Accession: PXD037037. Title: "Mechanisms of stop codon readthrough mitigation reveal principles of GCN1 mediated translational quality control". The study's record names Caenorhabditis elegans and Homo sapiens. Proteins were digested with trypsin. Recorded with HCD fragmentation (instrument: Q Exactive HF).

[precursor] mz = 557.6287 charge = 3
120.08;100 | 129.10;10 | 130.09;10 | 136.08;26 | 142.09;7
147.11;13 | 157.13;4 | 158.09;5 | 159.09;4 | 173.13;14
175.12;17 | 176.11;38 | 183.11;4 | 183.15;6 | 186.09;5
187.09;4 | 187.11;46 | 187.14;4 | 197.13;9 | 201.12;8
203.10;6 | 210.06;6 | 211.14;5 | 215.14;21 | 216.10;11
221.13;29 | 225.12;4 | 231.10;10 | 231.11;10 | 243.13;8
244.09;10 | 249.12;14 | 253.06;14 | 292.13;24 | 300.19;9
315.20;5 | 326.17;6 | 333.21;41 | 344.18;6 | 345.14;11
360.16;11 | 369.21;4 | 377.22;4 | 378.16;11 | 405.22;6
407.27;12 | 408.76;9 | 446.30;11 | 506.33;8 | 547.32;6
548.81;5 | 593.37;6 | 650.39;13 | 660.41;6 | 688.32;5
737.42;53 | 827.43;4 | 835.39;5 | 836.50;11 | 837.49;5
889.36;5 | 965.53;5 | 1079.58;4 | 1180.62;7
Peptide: FTEITNEVSGFIK(+58.01)K
Match probability: 0.75
Competing matches: something unlisted (0.25)
Measured neutral mass: 1669.864 Da
Annotation: 120.08 is imm. F; 129.10 is y1-H2O; 130.09 is y1-NH3; 147.11 is y1; 187.11 is int. VS; 203.10 is int. TE-CO; 215.14 is y3-NH3++; 216.10 is int. TN; 221.13 is a2; 225.12 is int. EI-H2O; 231.10 is int. TE; 231.11 is b2-H2O; 243.13 is int. EI; 244.09 is int. NE; 249.12 is b2; 292.13 is int. SGF; 300.19 is int. IK(+58.01); 315.20 is y2-H2O; 326.17 is int. TEI-H2O; 333.21 is y2; 344.18 is int. TEI; 345.14 is int. TNE; 360.16 is b3-H2O; 369.21 is y6++; 378.16 is b3; 405.22 is int. SGFI; 446.30 is y3; 593.37 is y4; 650.39 is y5; 688.32 is b6-H2O; 737.42 is y6; 835.39 is b7; 836.50 is y7; 965.53 is y8; 1079.58 is y9; 1180.62 is y10